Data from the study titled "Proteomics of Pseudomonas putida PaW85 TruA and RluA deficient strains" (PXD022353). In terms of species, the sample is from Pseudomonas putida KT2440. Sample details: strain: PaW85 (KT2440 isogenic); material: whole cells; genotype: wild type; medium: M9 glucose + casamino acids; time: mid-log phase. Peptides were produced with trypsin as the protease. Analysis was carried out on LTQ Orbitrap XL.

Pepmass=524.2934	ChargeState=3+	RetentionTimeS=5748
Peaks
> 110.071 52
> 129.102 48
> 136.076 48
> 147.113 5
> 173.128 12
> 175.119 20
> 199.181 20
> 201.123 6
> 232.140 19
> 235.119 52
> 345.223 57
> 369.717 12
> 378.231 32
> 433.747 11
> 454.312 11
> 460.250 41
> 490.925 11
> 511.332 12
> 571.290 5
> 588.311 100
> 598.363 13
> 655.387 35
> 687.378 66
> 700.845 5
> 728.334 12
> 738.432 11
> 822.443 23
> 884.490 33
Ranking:
  RIALGSGTQVQDIGR (weak, 50%)
  RIAIGSGTQVQDIGR (weak, 50%)
Neutral mass: 1569.858 Da
Peak assignments, assuming the first: y1 = 175.119, y2 = 232.140, y3 = 345.223, y4 = 460.250, y5 = 588.311, y6 = 687.378, b4 = 454.312, b5 = 511.332, b6 = 598.363, b7 = 655.387, b9 = 884.490, b8-H2O = 738.432, b8-H2O 2+ = 369.717, b9-H2O 2+ = 433.747